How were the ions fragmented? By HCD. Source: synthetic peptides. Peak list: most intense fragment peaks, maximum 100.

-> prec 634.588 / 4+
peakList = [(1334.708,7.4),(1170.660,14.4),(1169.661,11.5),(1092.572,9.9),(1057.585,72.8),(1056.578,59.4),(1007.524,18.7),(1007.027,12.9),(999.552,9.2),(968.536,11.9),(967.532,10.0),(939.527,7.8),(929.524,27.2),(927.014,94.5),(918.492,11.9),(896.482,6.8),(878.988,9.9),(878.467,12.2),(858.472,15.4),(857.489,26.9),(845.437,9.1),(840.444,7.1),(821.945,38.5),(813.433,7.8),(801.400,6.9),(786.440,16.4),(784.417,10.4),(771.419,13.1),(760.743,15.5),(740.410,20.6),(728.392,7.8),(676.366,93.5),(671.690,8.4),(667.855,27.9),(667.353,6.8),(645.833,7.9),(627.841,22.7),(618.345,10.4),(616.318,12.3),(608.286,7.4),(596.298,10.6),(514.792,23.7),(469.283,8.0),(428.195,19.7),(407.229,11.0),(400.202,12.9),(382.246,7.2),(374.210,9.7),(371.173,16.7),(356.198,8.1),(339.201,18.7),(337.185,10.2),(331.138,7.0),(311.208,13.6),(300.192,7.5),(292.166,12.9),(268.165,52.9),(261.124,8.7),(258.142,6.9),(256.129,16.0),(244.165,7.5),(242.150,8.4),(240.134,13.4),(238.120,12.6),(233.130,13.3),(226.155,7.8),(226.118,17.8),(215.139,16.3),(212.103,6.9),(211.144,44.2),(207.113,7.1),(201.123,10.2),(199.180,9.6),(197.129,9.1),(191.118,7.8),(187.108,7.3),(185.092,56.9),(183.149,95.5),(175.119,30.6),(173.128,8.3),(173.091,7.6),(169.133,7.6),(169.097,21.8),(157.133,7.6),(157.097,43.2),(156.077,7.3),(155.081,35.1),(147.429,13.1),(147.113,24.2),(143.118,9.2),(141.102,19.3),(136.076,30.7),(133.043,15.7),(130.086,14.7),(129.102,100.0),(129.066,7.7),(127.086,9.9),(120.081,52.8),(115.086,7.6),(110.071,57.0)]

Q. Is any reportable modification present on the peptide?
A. Yep: carbamidomethylation on C7.

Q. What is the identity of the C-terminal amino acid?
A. R (arginine).

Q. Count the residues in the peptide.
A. Peptide length = 22 residues.

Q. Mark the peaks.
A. imm(C(cam)) 133.043, imm(Y) 136.076, a2 157.097, y1 175.119, b2 185.092, internal APG 226.118, b3 256.129, internal PGL 268.165, internal APGL 339.201, internal LC[Carbamidomethyl]P 371.173, internal PIY 374.210, internal PGLC[Carbamidomethyl] 428.195, y8++ 514.792, y15+++ 618.345, y10++ 627.841, y11-H2O++ 667.353, y11-NH3++ 667.855, y16+++ 671.690, y11++ 676.366, y18+++ 728.392, y12++ 740.410, y19+++ 760.743, y6 771.419, y20+++ 784.417, y13-NH3++ 813.433, y13++ 821.945, y15-NH3++ 918.492, y15++ 927.014, y16++ 1007.027, y16++ isotope 1007.524, y11-NH3 1334.708

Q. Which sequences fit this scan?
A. SPAPGLC[Carbamidomethyl]PIYKPPETRPAKWNR [99%]